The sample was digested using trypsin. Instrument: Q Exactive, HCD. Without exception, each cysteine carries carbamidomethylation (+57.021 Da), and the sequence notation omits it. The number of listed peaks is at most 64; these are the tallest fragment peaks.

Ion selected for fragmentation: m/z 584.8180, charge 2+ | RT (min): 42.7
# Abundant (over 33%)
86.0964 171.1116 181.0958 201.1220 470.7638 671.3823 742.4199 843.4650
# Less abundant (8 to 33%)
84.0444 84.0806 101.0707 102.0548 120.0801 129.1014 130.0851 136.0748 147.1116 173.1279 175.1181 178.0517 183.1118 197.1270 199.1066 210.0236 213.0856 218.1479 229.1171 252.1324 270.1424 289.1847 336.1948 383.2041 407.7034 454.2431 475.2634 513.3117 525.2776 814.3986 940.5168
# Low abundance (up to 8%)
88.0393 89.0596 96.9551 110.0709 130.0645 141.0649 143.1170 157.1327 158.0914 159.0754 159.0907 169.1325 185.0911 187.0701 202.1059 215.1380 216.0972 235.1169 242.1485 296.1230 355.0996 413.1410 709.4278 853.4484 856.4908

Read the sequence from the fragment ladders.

Precursor at m/z 584.8180 and 2+, hence neutral mass 1167.621 Da.

Here is the y series, read from the C-terminus and starting from water plus a proton (19.018):
y1 147.1116: +128.0938 = K
y2 218.1479: +71.0363 = A
y3 289.1847: +71.0368 = A
y4 475.2634: +186.0787 = W
y6 671.3823: +196.1189 = tentatively P + V, order unknown
y7 742.4199: +71.0376 = A
y8 843.4650: +101.0451 = T
y9 940.5168: +97.0518 = P
From the last y ion up to MH+: 228.11 = tentatively D + L/I, or E + V, or M + P, order unknown

These steps get as far as [228.11 Da]PTA[196.1189 Da]WAAK, leaving the gaps open.

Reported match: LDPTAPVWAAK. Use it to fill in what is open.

- LD: calculated 228.111, observed 228.11
- PV: calculated 196.121, observed 196.1189
Its calculated mass is 1167.629 Da, and the precursor gives 1167.621.

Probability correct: 99%
Assignments: 84.08 (K-NH3 immonium), 86.10 (L/I immonium), 88.04 (D immonium), 129.10 (y1-H2O), 130.09 (y1-NH3), 147.11 (y1), 159.09 (W immonium), 169.13 (int(PV-CO)), 171.11 (int(PT-CO)), 181.10 (int(PT-H2O)), 185.09 (int(DP-CO)), 197.13 (int(PV)), 199.11 (int(PT)), 201.12 (a2), 213.09 (int(DP)), 218.15 (y2), 229.12 (b2), 252.13 (int(PTA-H2O)), 270.14 (int(PTA)), 289.18 (y3), 336.19 (y6(2+)), 383.20 (int(PVW)), 454.24 (int(APVW)), 470.76 (y9(2+)), 475.26 (y4), 525.28 (int(PVWAA)), 671.38 (y6), 742.42 (y7), 843.47 (y8), 940.52 (y9)